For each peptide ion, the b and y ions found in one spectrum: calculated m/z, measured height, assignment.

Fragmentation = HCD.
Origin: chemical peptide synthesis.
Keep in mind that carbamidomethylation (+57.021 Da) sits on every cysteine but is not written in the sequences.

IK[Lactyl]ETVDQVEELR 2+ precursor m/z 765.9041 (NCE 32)
-----
1217.6008 / 1.00 (y10+)
314.2074 / 0.74 (b2+)
1088.5582 / 0.58 (y9+)
888.4421 / 0.48 (y7+)
443.2500 / 0.31 (b3+)
773.4152 / 0.29 (y6+)
987.5106 / 0.26 (y8+)
175.1190 / 0.25 (y1+)
645.3566 / 0.17 (y5+)
288.2030 / 0.14 (y2+)
417.2456 / 0.13 (y3+)
546.2882 / 0.12 (y4+)
1417.7169 / 0.07 (y11+)
544.2977 / 0.05 (b4+)
709.3621 / 0.05 (y11++)
643.3661 / 0.02 (b5+)
443.7295 / 0.02 (b7++)
758.3931 / 0.01 (b6+)
494.2589 / 0.01 (y8++)
622.3063 / 0.01 (b10++)
886.4517 / 0.01 (b7+)
1356.6893 / 0.01 (b11+)
544.7828 / 0.01 (y9++)
-----

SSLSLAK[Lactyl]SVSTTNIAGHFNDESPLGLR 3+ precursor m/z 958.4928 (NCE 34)
-----
175.1190 / 1.00 (y1+)
1193.6035 / 0.15 (y22++)
1412.6917 / 0.15 (y13+)
1058.0269 / 0.15 (y20++)
964.9767 / 0.11 (y18++)
937.4863 / 0.11 (b18++)
1341.6545 / 0.11 (y12+)
1284.6332 / 0.08 (y11+)
1147.5742 / 0.08 (y10+)
288.2030 / 0.06 (y2+)
288.1554 / 0.06 (b3+)
1000.5058 / 0.06 (y9+)
642.3933 / 0.06 (y6+)
771.4359 / 0.05 (y7+)
1158.0850 / 0.05 (y21++)
555.3613 / 0.05 (y5+)
345.2245 / 0.04 (y3+)
375.1874 / 0.04 (b4+)
921.4607 / 0.04 (y17++)
642.8202 / 0.03 (y11++)
-----

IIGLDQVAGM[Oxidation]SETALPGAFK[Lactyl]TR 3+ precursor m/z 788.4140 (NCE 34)
-----
848.4625 / 1.00 (y7+)
424.7349 / 0.24 (y7++)
751.4097 / 0.15 (y6+)
175.1190 / 0.08 (y1+)
739.4349 / 0.06 (b7+)
227.1754 / 0.06 (b2+)
961.5466 / 0.06 (y8+)
623.3511 / 0.06 (y4+)
694.3882 / 0.05 (y5+)
810.4720 / 0.05 (b8+)
1014.5289 / 0.05 (b10+)
284.1969 / 0.05 (b3+)
1032.5836 / 0.04 (y9+)
1044.5377 / 0.04 (b20++)
1133.6313 / 0.03 (y10+)
867.4935 / 0.02 (b9+)
640.3665 / 0.02 (b6+)
476.2827 / 0.02 (y3+)
397.2809 / 0.02 (b4+)
512.3079 / 0.02 (b5+)
276.1666 / 0.01 (y2+)
481.2769 / 0.01 (y8++)
1402.6882 / 0.01 (b14+)
1262.6740 / 0.01 (y11+)
-----

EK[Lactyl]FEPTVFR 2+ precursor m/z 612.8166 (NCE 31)
-----
619.3562 / 1.00 (y5+)
895.4672 / 0.73 (y7+)
748.3988 / 0.31 (y6+)
330.1660 / 0.25 (b2+)
175.1190 / 0.12 (y1+)
322.1874 / 0.11 (y2+)
310.1818 / 0.09 (y5++)
477.2344 / 0.08 (b3+)
522.3035 / 0.05 (y4+)
421.2558 / 0.05 (y3+)
548.2953 / 0.02 (y8++)
1095.5834 / 0.01 (y8+)
606.2770 / 0.01 (b4+)
448.2372 / 0.01 (y7++)
352.1685 / 0.01 (b5++)
261.6554 / 0.01 (y4++)
804.3774 / 0.01 (b6+)
-----

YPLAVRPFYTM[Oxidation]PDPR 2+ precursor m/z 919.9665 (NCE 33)
-----
272.1717 / 1.00 (y2+)
1567.7614 / 0.11 (b13+)
175.1190 / 0.07 (y1+)
700.4141 / 0.02 (b6+)
445.2445 / 0.01 (b4+)
261.1234 / 0.01 (b2+)
1139.5190 / 0.01 (y9+)
544.3130 / 0.01 (b5+)
374.2074 / 0.01 (b3+)
1355.6816 / 0.01 (b11+)
1208.6462 / 0.01 (b10+)
484.2514 / 0.01 (y4+)
1107.5986 / 0.01 (b9+)
-----

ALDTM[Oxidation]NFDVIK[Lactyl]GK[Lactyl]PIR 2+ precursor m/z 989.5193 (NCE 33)
-----
1169.6888 / 1.00 (y9+)
842.5094 / 0.82 (y6+)
642.3933 / 0.78 (y5+)
385.2558 / 0.72 (y3+)
955.5935 / 0.66 (y7+)
1430.8002 / 0.41 (y11+)
1054.6619 / 0.41 (y8+)
1316.7572 / 0.38 (y10+)
175.1190 / 0.27 (y1+)
185.1284 / 0.14 (b2+)
585.3719 / 0.10 (y4+)
300.1554 / 0.07 (b3+)
401.2031 / 0.07 (b4+)
924.3768 / 0.06 (b8+)
1577.8356 / 0.06 (y12+)
548.2385 / 0.05 (b5+)
809.3498 / 0.04 (b7+)
1023.4452 / 0.03 (b9+)
902.4635 / 0.02 (b15++)
288.2030 / 0.02 (y2+)
-----

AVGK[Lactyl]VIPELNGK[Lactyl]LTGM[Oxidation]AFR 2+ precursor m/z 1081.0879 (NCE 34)
-----
428.2504 / 1.00 (b4+)
1521.7729 / 0.90 (y13+)
527.3188 / 0.48 (b5+)
171.1128 / 0.24 (b2+)
175.1190 / 0.23 (y1+)
640.4028 / 0.14 (b6+)
1634.8571 / 0.13 (y14+)
1295.6776 / 0.11 (y11+)
1182.5936 / 0.11 (y10+)
761.3901 / 0.10 (y13++)
597.2814 / 0.09 (y5+)
811.4131 / 0.08 (y7+)
1068.5507 / 0.08 (y9+)
228.1343 / 0.07 (b3+)
698.3290 / 0.07 (y6+)
393.2245 / 0.07 (y3+)
-----

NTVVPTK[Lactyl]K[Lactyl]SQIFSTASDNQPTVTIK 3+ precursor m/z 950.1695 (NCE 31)
-----
361.2445 / 1.00 (y3+)
658.4134 / 1.00 (y6+)
900.5149 / 0.91 (y8+)
147.1128 / 0.63 (y1+)
260.1969 / 0.54 (y2+)
1361.6907 / 0.31 (y13+)
1102.5739 / 0.31 (y10+)
1015.5419 / 0.30 (y9+)
216.0979 / 0.22 (b2+)
1508.7592 / 0.21 (y14+)
315.1663 / 0.20 (b3+)
1099.5994 / 0.18 (b9+)
511.2875 / 0.15 (b5+)
812.4512 / 0.13 (b7+)
460.3130 / 0.11 (y4+)
1749.9017 / 0.09 (y16+)
1487.8104 / 0.07 (b12+)
744.4089 / 0.07 (b12++)
918.9705 / 0.06 (y17++)
612.3351 / 0.06 (b6+)
875.4545 / 0.05 (y16++)
1173.6110 / 0.04 (y11+)
1351.6978 / 0.02 (b24++)
754.8832 / 0.02 (y14++)
1836.9338 / 0.02 (y17+)
-----

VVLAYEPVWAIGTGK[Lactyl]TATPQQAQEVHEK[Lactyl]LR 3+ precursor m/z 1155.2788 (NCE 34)
-----
1534.7972 / 1.00 (y12+)
199.1441 / 0.64 (b2+)
312.2282 / 0.43 (b3+)
754.4206 / 0.37 (y5+)
1181.6273 / 0.24 (y9+)
383.2653 / 0.23 (b4+)
1635.8448 / 0.22 (y13+)
767.9023 / 0.21 (y12++)
175.1190 / 0.17 (y1+)
982.5316 / 0.17 (y7+)
1110.5902 / 0.17 (y8+)
853.4890 / 0.16 (y6+)
488.3191 / 0.16 (y3+)
617.3617 / 0.16 (y4+)
1706.8821 / 0.16 (y14+)
1807.9297 / 0.15 (y15+)
1309.6859 / 0.13 (y10+)
1395.2327 / 0.12 (y24++)
1112.0718 / 0.12 (y19++)
1168.6139 / 0.09 (y20++)
1204.1324 / 0.08 (y21++)
546.3286 / 0.07 (b5+)
1297.1721 / 0.07 (y22++)
818.4261 / 0.07 (y13++)
288.2030 / 0.07 (y2+)
675.3712 / 0.06 (b6+)
904.4685 / 0.05 (y15++)
1083.5612 / 0.05 (y18++)
1437.7445 / 0.04 (y11+)
1033.0372 / 0.04 (y17++)
772.4240 / 0.03 (b7+)
1128.6088 / 0.02 (b10+)
965.5197 / 0.02 (b18++)
1004.5266 / 0.02 (y16++)
1459.7540 / 0.02 (y25++)
1057.5717 / 0.02 (b9+)
427.2481 / 0.02 (y6++)
853.9446 / 0.01 (y14++)
871.4924 / 0.01 (b8+)
1576.8042 / 0.01 (y27++)
1346.7063 / 0.01 (y23++)
719.3759 / 0.01 (y11++)
-----

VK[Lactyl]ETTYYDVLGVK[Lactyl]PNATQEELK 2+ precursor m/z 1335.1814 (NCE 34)
-----
1029.5211 / 1.00 (y9+)
1229.6372 / 0.58 (y10+)
300.1918 / 0.30 (b2+)
1385.7271 / 0.30 (y12+)
1498.8112 / 0.20 (y13+)
429.2344 / 0.16 (b3+)
747.3883 / 0.12 (y6+)
646.3406 / 0.12 (y5+)
818.4254 / 0.11 (y7+)
932.4683 / 0.07 (y8+)
794.3931 / 0.06 (b6+)
1712.9065 / 0.06 (y15+)
518.2820 / 0.05 (y4+)
1072.4833 / 0.05 (b8+)
1597.8795 / 0.04 (y14+)
147.1128 / 0.03 (y1+)
-----